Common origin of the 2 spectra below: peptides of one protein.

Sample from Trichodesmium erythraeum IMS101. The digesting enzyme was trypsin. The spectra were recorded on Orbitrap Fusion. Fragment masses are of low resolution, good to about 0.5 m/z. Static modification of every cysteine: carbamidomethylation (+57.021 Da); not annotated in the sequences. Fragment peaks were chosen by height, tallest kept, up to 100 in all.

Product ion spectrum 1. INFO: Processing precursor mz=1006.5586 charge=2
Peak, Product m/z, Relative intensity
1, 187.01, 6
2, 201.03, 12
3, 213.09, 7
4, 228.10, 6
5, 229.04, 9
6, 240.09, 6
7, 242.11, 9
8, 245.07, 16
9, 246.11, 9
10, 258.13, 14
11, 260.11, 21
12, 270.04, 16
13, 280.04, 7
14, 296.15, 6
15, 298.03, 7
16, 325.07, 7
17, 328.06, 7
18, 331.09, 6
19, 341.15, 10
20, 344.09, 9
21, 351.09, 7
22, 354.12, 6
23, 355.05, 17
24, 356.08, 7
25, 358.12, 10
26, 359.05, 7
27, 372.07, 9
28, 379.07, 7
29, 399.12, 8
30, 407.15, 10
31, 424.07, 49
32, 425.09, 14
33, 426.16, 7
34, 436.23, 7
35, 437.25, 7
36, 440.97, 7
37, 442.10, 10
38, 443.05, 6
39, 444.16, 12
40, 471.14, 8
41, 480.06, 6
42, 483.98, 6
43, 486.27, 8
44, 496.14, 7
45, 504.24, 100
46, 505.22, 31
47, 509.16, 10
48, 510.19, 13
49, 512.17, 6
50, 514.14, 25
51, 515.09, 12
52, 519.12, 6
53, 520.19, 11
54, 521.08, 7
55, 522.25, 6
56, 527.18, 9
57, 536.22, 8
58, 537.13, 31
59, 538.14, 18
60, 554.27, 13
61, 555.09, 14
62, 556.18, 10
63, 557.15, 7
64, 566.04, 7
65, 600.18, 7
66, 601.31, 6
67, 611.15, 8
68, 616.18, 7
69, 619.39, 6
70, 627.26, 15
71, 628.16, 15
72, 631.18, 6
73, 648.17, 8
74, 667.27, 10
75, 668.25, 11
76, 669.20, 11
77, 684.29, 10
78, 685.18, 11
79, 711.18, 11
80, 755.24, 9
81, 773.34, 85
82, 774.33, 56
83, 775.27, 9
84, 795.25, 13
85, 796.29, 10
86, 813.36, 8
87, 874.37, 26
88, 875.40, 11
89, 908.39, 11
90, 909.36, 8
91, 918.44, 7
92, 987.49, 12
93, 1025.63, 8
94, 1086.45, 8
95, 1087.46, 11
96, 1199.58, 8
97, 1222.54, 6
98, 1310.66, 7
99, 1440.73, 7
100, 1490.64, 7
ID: QGEGSLLQLVLTPGDPFIK
Confidence: 98%
Could also be: n/a
Ion assignments: 242.11 y2-H2O, 260.11 y2, 298.03 b3-NH3, 344.09 a4, 354.12 b4-H2O, 355.05 b4-NH3, 372.07 b4, 407.15 y3, 442.10 b5-NH3, 486.27 y4-H2O, 504.24 y4, 505.22 y4 M+1, 554.27 b6-H2O, 555.09 b6-NH3, 619.39 y5, 667.27 b7-H2O, 668.25 b7-NH3, 685.18 b7, 773.34 y7, 774.33 y7 M+1, 795.25 b8-H2O, 813.36 b8, 874.37 y8, 875.40 y8 M+1, 908.39 b9-H2O, 987.49 y9, 1025.63 b10, 1199.58 y11, 1222.54 b12-NH3, 1310.66 y12-NH3, 1440.73 y13, 1490.64 b15-H2O

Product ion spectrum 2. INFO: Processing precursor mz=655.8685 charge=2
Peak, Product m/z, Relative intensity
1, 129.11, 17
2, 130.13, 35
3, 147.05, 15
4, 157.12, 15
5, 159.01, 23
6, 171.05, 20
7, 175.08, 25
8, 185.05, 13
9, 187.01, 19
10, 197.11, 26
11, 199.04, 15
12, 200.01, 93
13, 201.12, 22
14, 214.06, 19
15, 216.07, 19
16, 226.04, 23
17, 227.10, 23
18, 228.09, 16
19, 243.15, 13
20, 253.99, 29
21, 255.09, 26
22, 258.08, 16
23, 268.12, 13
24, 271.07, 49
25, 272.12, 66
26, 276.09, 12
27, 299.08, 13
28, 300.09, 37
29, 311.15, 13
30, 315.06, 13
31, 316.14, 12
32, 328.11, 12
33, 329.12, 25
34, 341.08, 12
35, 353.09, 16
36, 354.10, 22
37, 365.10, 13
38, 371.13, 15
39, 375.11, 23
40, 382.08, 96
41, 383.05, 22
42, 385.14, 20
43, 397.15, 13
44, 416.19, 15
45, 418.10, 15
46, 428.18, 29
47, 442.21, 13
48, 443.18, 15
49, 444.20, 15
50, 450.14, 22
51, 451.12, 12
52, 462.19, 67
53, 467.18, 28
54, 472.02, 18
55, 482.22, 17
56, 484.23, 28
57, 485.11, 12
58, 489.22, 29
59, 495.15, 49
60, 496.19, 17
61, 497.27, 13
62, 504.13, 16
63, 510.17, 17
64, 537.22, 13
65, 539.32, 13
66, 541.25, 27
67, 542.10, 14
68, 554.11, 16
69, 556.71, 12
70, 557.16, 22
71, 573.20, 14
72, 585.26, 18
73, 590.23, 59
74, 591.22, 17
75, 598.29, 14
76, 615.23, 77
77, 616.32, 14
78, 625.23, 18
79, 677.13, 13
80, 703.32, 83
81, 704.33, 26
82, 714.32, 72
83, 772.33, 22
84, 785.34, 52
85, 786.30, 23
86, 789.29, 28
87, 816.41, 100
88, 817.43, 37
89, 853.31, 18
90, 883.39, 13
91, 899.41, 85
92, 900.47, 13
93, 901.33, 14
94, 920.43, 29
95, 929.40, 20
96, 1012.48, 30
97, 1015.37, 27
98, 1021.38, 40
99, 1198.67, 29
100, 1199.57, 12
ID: (-17.03)-QAAQIILTNVEK
Confidence: 99%
Could also be: n/a
Ion assignments: 147.05 y1, 226.04 a3, 253.99 b3, 258.08 y2-H2O, 276.09 y2, 354.10 a4, 365.10 b4-NH3, 375.11 y3, 382.08 b4, 383.05 b4 M+1, 467.18 a5, 489.22 y4, 495.15 b5, 496.19 b5 M+1, 573.20 y5-NH3, 590.23 y5, 703.32 y6, 816.41 y7, 817.43 y7 M+1, 929.40 y8

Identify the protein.
9,9'-di-cis-zeta-carotene desaturase (Tery_3954, Q10XP3).

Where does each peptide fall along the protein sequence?
QGEGSLLQLVLTPGDPFIK (367-385), QAAQIILTNVEK (468-479).

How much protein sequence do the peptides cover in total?
They cover 31 of 483 residues (6%).